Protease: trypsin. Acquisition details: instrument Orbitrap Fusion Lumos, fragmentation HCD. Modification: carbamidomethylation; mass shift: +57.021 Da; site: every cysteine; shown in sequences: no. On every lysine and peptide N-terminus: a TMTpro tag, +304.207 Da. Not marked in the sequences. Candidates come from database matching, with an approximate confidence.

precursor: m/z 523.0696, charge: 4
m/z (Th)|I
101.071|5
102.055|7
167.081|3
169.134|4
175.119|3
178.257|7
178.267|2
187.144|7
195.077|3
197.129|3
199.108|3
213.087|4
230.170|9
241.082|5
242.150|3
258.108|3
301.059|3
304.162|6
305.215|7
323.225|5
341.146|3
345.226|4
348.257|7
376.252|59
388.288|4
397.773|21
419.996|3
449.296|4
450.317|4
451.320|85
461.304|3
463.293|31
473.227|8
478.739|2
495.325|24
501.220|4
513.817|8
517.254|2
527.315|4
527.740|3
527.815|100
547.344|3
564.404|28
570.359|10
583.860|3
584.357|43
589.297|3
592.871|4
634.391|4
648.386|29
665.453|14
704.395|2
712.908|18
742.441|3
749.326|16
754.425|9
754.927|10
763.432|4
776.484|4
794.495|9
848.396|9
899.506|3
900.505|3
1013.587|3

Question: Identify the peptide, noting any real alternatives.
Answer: GKMELQETIK, probability 99%

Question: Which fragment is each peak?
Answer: 451.320 [y1], 564.404 [y2], 665.453 [y3], 794.495 [y4], 397.773 [b2^2+], 463.293 [b3^2+], 527.815 [b4^2+], 584.357 [b5^2+], 648.386 [b6^2+], 712.908 [b7^2+], 763.432 [b8^2+], 776.484 [y4-H2O], 704.395 [b7-NH3^2+], 754.425 [b8-H2O^2+], 242.150 [internal LQ], 258.108 [internal QE], 101.071 [immonium Q], 102.055 [immonium E], 305.215 [tag ion], 754.927 [b8-H2O^2+ isotope]

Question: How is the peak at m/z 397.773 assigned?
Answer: At m/z 397.773: b2^2+, corresponding to the first 2 residues (GK), charge 2+.

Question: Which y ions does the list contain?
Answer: y1, y2, y3 and y4.

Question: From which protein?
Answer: NADH dehydrogenase [ubiquinone] 1 alpha subcomplex subunit 6 (Ndufa6, Q9CQZ5), residues 89 to 98.

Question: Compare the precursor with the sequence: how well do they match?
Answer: The theoretical m/z is 523.0681, which gives an error of +2.8 ppm.